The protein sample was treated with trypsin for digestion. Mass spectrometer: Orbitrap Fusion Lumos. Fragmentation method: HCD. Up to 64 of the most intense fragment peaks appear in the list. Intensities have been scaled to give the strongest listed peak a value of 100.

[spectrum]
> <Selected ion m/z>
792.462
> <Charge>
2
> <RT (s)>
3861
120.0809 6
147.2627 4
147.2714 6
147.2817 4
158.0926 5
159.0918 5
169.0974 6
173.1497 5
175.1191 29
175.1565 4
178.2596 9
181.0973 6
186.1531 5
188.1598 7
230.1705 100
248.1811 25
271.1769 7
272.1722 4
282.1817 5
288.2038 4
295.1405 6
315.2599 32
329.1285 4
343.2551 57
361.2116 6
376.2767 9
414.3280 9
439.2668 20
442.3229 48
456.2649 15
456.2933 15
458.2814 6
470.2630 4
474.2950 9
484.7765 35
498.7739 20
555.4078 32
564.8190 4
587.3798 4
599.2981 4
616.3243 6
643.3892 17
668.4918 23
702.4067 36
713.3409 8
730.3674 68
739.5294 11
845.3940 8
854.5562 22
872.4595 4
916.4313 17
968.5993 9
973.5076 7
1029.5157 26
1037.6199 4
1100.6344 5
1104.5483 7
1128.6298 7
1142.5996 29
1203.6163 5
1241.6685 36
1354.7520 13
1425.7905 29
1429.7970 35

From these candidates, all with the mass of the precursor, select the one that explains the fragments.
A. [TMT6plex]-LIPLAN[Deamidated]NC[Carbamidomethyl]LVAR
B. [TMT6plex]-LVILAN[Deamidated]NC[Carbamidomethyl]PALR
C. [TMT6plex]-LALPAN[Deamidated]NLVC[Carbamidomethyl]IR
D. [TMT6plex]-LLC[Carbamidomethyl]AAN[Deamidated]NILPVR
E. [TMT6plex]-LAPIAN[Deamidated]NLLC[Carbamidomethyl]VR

Choice B ([TMT6plex]-LVILAN[Deamidated]NC[Carbamidomethyl]PALR).

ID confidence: 99%
Fragment assignments: {"y1-NH3": 158.0926, "PA internal": 169.0974, "y1": 175.1191, "whole tag": 230.1705, "y2-NH3": 271.1769, "PAL internal": 282.1817, "y2": 288.2038, "a1": 315.2599, "C[Carbamidomethyl]PA internal": 329.1285, "b1": 343.2551, "a2": 414.3280, "y4-NH3": 439.2668, "b2": 442.3229, "y4": 456.2933, "b3": 555.4078, "y5-NH3": 599.2981, "y5": 616.3243, "b4": 668.4918, "y6-NH3": 713.3409, "y6": 730.3674, "b5": 739.5294, "y7": 845.3940, "b6": 854.5562, "y8": 916.4313, "b7": 968.5993, "y9": 1029.5157, "a8": 1100.6344, "b8": 1128.6298, "y10": 1142.5996, "y11": 1241.6685}